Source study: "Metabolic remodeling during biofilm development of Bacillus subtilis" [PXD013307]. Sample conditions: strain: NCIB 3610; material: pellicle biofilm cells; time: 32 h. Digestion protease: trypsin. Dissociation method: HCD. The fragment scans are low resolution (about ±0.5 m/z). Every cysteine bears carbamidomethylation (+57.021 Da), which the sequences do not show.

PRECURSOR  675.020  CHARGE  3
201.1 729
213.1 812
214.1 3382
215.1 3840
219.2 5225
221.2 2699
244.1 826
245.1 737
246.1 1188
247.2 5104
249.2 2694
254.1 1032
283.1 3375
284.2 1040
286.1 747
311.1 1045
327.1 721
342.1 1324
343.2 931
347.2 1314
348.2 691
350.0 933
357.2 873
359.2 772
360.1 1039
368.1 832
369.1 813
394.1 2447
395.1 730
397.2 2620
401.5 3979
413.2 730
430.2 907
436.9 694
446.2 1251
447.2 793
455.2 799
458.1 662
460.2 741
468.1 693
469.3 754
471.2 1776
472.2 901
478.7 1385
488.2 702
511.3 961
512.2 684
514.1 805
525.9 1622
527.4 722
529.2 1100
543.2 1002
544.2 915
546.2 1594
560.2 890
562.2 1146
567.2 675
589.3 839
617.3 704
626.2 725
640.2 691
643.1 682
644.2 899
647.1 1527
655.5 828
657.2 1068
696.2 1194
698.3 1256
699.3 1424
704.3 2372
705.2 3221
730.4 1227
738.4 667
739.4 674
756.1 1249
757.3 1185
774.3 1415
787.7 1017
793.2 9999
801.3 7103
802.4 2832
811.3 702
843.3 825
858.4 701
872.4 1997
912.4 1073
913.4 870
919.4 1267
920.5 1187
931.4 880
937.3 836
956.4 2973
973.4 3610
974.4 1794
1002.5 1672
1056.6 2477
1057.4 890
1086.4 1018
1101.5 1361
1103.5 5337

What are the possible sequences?
TLAGNGFLYLTAPDELAEK - almost certain

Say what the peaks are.
y3 (347.2), y4 (460.2), y5 (589.3), y6 (704.3), y7 (801.3), y7^2 (401.5), y8 (872.4), y8^2 (436.9), y9 (973.4), y10 (1086.4), b2 (215.1), b3 (286.1), b6 (514.1), b8 (774.3), b9 (937.3), b9^2 (469.3), b10^2 (525.9), b9-H2O (919.4), b11-H2O^2 (567.2), y7 isotope (802.4), y9 isotope (974.4)